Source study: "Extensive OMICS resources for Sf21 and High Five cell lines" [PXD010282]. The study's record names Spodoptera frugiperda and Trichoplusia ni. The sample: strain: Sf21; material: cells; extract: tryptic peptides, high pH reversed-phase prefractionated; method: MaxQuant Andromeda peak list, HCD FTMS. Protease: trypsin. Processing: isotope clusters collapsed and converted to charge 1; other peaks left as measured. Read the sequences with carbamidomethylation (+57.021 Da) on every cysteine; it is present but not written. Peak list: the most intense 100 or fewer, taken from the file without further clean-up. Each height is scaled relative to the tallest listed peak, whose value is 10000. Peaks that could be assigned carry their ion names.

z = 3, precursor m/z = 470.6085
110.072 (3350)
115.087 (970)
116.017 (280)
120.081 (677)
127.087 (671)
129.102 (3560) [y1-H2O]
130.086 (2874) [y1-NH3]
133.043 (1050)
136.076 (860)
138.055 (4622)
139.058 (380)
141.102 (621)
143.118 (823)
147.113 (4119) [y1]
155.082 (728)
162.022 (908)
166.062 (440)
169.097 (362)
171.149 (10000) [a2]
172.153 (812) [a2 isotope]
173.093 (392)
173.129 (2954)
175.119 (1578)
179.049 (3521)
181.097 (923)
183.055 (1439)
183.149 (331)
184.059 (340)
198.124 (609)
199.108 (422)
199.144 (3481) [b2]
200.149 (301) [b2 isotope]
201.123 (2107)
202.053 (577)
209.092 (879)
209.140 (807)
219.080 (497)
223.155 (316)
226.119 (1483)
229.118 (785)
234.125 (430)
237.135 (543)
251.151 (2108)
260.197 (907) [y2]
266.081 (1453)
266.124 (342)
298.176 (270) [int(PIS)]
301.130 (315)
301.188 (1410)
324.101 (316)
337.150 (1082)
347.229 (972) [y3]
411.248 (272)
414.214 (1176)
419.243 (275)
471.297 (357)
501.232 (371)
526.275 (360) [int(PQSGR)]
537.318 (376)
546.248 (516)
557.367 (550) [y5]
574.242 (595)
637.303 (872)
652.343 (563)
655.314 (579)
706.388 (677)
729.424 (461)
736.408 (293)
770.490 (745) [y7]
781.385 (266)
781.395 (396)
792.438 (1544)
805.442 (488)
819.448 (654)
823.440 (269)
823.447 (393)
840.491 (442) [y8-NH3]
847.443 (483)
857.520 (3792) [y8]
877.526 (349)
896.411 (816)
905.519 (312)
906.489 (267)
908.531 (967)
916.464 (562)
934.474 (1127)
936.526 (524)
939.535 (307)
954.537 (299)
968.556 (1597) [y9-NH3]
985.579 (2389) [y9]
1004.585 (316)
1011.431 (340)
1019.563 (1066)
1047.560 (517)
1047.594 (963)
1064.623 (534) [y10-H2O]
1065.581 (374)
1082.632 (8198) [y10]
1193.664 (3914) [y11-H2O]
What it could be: {"VVEPQSGRPISLK": 0.99}
Elemental formula: C62H108N18O19
Monoisotopic mass: 1408.8038 Da
Precursor error: -0.1 ppm
Bond coverage: 9 of 12
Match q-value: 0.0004